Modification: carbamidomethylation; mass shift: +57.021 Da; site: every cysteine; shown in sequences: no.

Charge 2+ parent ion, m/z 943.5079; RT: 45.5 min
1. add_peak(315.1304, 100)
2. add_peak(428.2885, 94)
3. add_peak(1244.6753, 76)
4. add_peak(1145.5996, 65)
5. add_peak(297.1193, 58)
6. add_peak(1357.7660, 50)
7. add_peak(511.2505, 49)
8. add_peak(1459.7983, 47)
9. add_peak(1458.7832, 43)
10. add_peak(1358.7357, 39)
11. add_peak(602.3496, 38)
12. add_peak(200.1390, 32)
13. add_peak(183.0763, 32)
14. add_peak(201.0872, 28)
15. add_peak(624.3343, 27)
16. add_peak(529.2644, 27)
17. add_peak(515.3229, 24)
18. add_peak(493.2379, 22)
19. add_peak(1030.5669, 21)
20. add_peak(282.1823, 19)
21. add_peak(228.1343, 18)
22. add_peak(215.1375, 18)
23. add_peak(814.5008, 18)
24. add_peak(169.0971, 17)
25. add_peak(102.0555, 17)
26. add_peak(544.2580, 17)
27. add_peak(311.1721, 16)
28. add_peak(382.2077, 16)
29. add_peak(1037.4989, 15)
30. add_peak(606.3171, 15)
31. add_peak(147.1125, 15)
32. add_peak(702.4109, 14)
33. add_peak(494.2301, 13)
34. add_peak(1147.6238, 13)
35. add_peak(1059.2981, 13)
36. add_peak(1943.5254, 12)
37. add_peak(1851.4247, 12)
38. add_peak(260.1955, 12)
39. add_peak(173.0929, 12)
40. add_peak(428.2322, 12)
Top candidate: EANLTLVDSEIVSSPAIK - near certain, 99%
PTMs: none
Monoisotopic mass: 1885.0044 Da
Precursor mass error: -1.7 ppm
Order not shown by the fragments: E1-A2, S9-E10, I11-V12, P15-A16
Fragment assignments: 102.06 -> a1 | 147.11 -> y1 | 169.10 -> internal PA | 173.09 -> a2 | 183.08 -> b2-H2O | 200.14 -> internal NL-CO | 201.09 -> b2 | 215.14 -> internal LT | 228.13 -> internal NL | 260.20 -> y2 | 282.18 -> internal PAI | 297.12 -> b3-H2O | 315.13 -> b3 | 428.29 -> y4 | 511.25 -> b5-H2O | 515.32 -> y5 | 529.26 -> b5 | 602.35 -> y6 | 624.33 -> b6-H2O | 814.50 -> y8 | 1030.57 -> y10 | 1145.60 -> y11 | 1244.68 -> y12 | 1357.77 -> y13 | 1458.78 -> y14 | 1459.80 -> y14 13C

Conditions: The proteins were cleaved with trypsin. Run on Q Exactive HF, fragmented with HCD.